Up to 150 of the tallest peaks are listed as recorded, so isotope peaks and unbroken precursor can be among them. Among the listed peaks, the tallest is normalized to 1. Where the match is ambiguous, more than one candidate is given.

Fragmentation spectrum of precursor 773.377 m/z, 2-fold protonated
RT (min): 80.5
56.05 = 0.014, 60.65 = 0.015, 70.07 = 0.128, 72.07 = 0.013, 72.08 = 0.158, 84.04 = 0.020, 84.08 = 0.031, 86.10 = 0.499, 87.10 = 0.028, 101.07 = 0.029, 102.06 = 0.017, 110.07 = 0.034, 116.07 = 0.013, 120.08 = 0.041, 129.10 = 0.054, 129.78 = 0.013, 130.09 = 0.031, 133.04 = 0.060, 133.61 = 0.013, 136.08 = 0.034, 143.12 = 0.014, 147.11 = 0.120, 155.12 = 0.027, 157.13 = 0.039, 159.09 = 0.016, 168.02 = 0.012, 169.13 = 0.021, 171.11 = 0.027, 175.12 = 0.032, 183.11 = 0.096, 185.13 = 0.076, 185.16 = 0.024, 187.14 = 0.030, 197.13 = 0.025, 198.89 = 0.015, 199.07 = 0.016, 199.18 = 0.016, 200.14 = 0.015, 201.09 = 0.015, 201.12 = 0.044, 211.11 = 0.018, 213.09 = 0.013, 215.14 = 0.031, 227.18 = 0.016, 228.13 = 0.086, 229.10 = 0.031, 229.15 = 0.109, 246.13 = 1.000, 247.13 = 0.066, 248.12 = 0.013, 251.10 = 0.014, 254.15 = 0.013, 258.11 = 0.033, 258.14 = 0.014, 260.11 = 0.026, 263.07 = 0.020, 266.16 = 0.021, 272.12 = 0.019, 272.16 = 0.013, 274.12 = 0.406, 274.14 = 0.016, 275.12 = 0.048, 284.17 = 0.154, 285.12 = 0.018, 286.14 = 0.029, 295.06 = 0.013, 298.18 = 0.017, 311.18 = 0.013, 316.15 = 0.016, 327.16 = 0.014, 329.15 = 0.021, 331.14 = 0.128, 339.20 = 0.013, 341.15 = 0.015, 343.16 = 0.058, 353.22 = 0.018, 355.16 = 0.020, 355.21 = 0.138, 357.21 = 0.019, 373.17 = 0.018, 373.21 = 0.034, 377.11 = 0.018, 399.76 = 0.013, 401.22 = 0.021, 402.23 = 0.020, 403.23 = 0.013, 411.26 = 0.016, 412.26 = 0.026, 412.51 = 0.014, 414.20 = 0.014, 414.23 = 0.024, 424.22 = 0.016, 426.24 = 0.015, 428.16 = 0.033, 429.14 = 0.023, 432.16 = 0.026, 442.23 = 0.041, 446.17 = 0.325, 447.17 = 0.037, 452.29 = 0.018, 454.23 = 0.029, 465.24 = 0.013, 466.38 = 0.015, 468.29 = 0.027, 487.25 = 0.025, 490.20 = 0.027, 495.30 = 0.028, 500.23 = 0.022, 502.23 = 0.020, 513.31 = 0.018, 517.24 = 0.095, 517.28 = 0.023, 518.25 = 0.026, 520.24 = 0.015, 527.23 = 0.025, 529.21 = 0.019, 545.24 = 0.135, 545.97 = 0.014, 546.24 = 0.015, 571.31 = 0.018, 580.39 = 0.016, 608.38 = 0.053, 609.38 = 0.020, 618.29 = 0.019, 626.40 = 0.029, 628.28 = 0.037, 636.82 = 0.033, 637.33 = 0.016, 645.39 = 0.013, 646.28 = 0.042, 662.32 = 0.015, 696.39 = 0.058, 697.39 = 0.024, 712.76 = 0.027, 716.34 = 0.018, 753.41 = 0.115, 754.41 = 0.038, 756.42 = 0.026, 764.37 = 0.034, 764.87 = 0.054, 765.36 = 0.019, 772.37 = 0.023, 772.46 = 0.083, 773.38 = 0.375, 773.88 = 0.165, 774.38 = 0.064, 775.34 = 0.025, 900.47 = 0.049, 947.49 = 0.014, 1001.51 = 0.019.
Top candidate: C[Carbamidomethyl]IGDVTFGPMLAHK
Probability: 90%
Chemical formula: C68H108N18O19S2
Monoisotopic mass: 1544.7480 Da
Bonds covered: 11 of 13
From protein: Dihydrolipoyl dehydrogenase (CNAG_07004, J9VKA9)
Position in protein: 355-368
Species: Cryptococcus neoformans
Residues the ladder does not order: C1-I2, P9-M10
Annotation:
imm P: 70.07
imm V: 72.08
imm K-NH3: 84.08
imm L/I: 86.10
imm L/I isotope: 87.10
imm H: 110.07
imm F: 120.08
y1-H2O+: 129.10
y1-NH3+: 130.09
a1+: 133.04
internal-IG-CO: 143.12
y1+: 147.11
internal-LA-CO: 157.13
internal-IG: 171.11
internal-VT-H2O: 183.11
internal-LA: 185.13
internal-VT: 201.12
internal-PM: 229.10
a2+: 246.13
a2+ isotope: 247.13
y2-H2O+: 266.16
internal-GDV: 272.12
b2+: 274.12
b2+ isotope: 275.12
y2+: 284.17
internal-IGD: 286.14
internal-DVT: 316.15
b3+: 331.14
y3+: 355.21
internal-GDVT: 373.17
b4-H2O+: 428.16
y8-NH3++: 442.23
b4+: 446.17
b4+ isotope: 447.17
y4+: 468.29
a5+: 517.24
a5+ isotope: 518.25
b5-H2O+: 527.23
b5+: 545.24
b5+ isotope: 546.24
a6+: 618.29
b6-H2O+: 628.28
y12++: 636.82
y12++ isotope: 637.33
b6+: 646.28
y6+: 696.39
y6+ isotope: 697.39
y7+: 753.41
y7+ isotope: 754.41
precursor-H2O++: 764.37
precursor-NH3++: 764.87
precursor++: 773.38
precursor++ isotope: 773.88
precursor++ 2nd isotope: 774.38
b7-H2O+: 775.34
y8+: 900.47
y9+: 1001.51

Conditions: Sample source (organism): Cryptococcus neoformans VNI. The sample: strain: clinical isolate 2807 (VNI); material: cytoplasmic protein extract of yeast cells; medium: minimal medium. Cleavage enzyme: trypsin. The peptides were measured on Q Exactive HF.